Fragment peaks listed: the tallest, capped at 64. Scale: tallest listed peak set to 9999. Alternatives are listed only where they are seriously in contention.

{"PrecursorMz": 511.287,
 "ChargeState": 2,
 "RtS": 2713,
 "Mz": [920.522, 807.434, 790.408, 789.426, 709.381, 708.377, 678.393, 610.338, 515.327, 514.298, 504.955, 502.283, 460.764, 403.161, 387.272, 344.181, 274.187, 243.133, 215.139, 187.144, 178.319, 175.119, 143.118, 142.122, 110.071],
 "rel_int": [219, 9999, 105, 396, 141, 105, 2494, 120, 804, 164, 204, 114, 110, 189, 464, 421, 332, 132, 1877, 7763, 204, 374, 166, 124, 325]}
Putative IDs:
  TIEYQIVR: near certain
Modified residues: none
Molecular formula: C46H76N12O14
Calculated monoisotopic mass: 1020.5604 Da
Matched intensity: 94%
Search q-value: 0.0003
Fragment matches: 175.119: y1, 187.144: a2, 215.139: b2, 243.133: internal IE, 274.187: y2, 344.181: b3, 387.272: y3, 460.764: y7^2, 502.283: precursor-18^2, 515.327: y4, 678.393: y5, 789.426: y6-18, 790.408: y6-17, 807.434: y6, 920.522: y7

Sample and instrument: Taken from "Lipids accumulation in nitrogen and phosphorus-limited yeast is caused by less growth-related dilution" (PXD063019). Organisms in this study: Yarrowia lipolytica and Rhodotorula toruloides. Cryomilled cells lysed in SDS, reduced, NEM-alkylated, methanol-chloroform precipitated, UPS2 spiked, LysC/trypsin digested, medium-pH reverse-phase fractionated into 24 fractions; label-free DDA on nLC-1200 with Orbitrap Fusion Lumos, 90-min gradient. Conditions of this sample: strain: IFO0880; material: cells; method: label-free data-dependent acquisition, Orbitrap Fusion Lumos. Digestion was done with trypsin. MS/MS fragmentation: HCD.